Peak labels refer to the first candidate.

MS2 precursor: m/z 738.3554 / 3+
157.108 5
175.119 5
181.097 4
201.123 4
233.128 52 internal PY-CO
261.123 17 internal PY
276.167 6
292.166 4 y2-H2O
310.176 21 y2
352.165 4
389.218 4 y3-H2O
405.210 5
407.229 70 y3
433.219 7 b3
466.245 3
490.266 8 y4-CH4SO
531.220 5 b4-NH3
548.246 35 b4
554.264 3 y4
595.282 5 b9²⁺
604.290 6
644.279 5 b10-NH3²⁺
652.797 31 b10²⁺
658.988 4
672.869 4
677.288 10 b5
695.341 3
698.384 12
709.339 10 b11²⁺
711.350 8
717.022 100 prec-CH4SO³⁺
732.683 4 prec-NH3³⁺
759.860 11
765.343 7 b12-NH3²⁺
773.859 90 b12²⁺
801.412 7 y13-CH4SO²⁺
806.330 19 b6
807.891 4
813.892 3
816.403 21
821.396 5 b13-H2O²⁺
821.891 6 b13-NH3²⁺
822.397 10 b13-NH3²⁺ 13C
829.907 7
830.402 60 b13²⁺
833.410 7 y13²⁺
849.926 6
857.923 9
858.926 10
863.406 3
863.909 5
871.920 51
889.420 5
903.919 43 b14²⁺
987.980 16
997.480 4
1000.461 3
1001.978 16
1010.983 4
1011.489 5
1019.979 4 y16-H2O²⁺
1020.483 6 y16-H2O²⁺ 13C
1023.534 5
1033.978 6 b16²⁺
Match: RFEDEEVQRDIEIM[Oxidation]PYK, very strong
PTMs: oxidation on M14
Precursor error: -1.2 ppm
Share of listed intensity explained: 72%
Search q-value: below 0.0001
Source protein: Chaperone protein DnaK (dnaK, B6EKA1)
Order not shown by the fragments: R1-E3, V7-R9

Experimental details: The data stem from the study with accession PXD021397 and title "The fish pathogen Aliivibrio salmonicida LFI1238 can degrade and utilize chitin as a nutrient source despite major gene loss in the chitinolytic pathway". Organism: Aliivibrio salmonicida LFI1238. The sample: strain: LFI1238; medium: minimal medium with 1% beta-chitin as sole carbon source; time: mid-exponential phase. The proteins underwent trypsin digestion. Instrument: Q Exactive (fragmentation by HCD).